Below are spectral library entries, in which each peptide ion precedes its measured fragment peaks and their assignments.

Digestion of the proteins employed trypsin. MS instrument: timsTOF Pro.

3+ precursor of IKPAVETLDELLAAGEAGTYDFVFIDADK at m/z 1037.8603
333.18 [7.4] y3
397.27 [6.0]
448.20 [21.8] y4
561.28 [29.3] y5
576.81 [7.0]
619.24 [5.5]
639.39 [5.8]
661.88 [24.8] b12++
676.37 [6.4]
676.87 [7.0]
677.27 [6.3]
683.89 [10.3]
708.35 [39.8] y6
711.41 [6.4]
731.34 [7.4] y13++
733.41 [15.2]
736.83 [5.6]
740.43 [6.3]
769.41 [14.3]
807.42 [16.2] y7
821.42 [5.5]
851.39 [6.5] y16-NH3++
862.50 [6.8]
944.45 [8.1]
978.52 [5.5]
994.83 [8.3]
996.53 [11.7]
1015.75 [5.9]
1026.86 [10.5]
1032.86 [7.9]
1069.52 [24.2] y9
1080.06 [5.6]
1081.06 [6.4]
1096.59 [8.0] b10
1202.61 [20.6] b23++
1209.67 [19.2] b11
1232.58 [20.7] y10
1280.70 [36.7]
1322.76 [10.2] b12
1372.63 [6.5] y12-H2O
1390.65 [31.9] y12
1393.78 [23.2] b13
1462.72 [9.1]
1467.80 [10.0]
1521.85 [26.2] b15
1553.80 [17.1]
1571.70 [11.4]
1647.74 [12.6] y15
1650.89 [100.0] b16
1718.78 [15.3] y16
1721.92 [54.1] b17
1789.82 [16.3] y17
1861.98 [15.2] b19-H2O
1879.99 [29.8] b19
2044.07 [10.0]
2064.05 [25.4]
2305.16 [9.6] b22
2387.21 [9.4] b23-NH3
2389.23 [18.4]
2551.29 [17.8] b24
2871.38 [7.7]
3093.57 [41.9]
3111.60 [47.9]
3111.61 [25.6]
Reliability: 99%

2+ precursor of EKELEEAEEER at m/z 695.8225
369.18 [1.1] b3-H2O
387.19 [1.5] b3
500.27 [1.4] b4
562.25 [1.2] y4
631.30 [2.3] y10++
633.28 [3.0] y5
758.36 [1.0] b6
762.33 [4.4] y6
891.37 [6.8] y7
1004.45 [4.9] y8
1133.50 [6.2] y9
1262.59 [1.2]
1354.61 [1.7]
1372.63 [23.1]
1390.64 [100.0] precursor
1390.70 [6.3]
1391.07 [1.4]
2058.44 [10.8]
2087.04 [2.5]
Reliability: 99%

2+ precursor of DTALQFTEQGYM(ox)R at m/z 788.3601
270.11 [15.0] b3-H2O
288.12 [16.5] b3
313.19 [3.9] internal ALQ
322.15 [3.3] y2
373.21 [5.1] a4
401.20 [29.1] b4
478.24 [3.2] y4-CH4SO
485.22 [6.7] y3
511.24 [8.5]
512.23 [5.9] b5-NH3
529.26 [33.9] b5
542.24 [31.8] y4
547.26 [3.7]
579.25 [4.2] y9-H2O++
588.26 [9.5] y9++
606.29 [2.7]
626.23 [2.6]
629.31 [2.9]
653.27 [3.2] y5-NH3
658.31 [6.9] b6-H2O
670.30 [26.3] y5
676.33 [20.4] b6
715.33 [2.8]
759.37 [5.6] b7-H2O
777.38 [15.5] b7
781.33 [3.3] y6-H2O
786.72 [3.4]
799.34 [34.9] y6
816.39 [3.1]
837.39 [4.3]
882.36 [6.2]
888.41 [6.6] b8-H2O
900.39 [74.9] y7
906.42 [9.0] b8
983.46 [14.9] y8-CH4SO
1017.47 [4.1]
1029.45 [7.4] y8-H2O
1034.47 [3.6] b9
1047.46 [100.0] y8
1095.49 [4.1]
1111.52 [5.3] y9-CH4SO
1157.50 [12.3] y9-H2O
1175.51 [63.1] y9
1256.49 [2.7]
1262.61 [3.4]
1270.59 [7.3] y10-H2O
1288.59 [3.0]
1288.60 [33.5] y10
1341.61 [10.2]
1359.64 [20.6] y11
1460.68 [5.3] y12
1511.72 [3.9]
1539.68 [9.6]
1557.70 [45.7]
1574.44 [4.0]
1578.64 [6.1]
1795.80 [3.8]
1991.93 [18.0]
2119.99 [16.9]
2257.05 [19.3]
2312.03 [7.1]
2358.12 [4.9]
2365.81 [12.5]
2368.32 [5.7]
Reliability: 99%